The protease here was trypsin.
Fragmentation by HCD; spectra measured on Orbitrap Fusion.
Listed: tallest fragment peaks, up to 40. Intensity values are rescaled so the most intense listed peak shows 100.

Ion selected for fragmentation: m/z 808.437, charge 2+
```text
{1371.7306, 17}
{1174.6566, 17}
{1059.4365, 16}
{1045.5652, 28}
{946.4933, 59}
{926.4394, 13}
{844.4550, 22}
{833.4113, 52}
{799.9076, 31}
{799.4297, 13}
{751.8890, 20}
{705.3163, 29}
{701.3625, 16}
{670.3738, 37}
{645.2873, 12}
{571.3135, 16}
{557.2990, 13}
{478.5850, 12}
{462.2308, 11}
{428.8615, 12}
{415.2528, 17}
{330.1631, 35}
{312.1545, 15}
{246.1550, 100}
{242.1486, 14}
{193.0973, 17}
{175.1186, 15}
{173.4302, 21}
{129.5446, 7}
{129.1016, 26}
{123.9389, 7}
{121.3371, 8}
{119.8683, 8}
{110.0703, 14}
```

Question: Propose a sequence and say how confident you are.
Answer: LTDLQVIKNETDAR - 99%

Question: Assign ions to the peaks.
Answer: y1 = 175.1186, y2 = 246.1550, y4 = 462.2308, y6 = 705.3163, y7 = 833.4113, y8 = 946.4933, y9 = 1045.5652, y12++ = 701.3625, y13++ = 751.8890, b3 = 330.1631, b5 = 571.3135, b6 = 670.3738, b3-H2O = 312.1545, parent-H2O++ = 799.4297, internal-LQ = 242.1486

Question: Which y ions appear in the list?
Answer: y1, y2, y4, y6, y7, y8, y9, y12 and y13.

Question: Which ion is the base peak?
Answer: m/z 246.1550 represents y2, namely the last 2 residues (AR), charge 1+.

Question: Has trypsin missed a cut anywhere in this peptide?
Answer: Cleavage was missed after K8, for a total of 1.

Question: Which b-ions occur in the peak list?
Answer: b3, b5 and b6.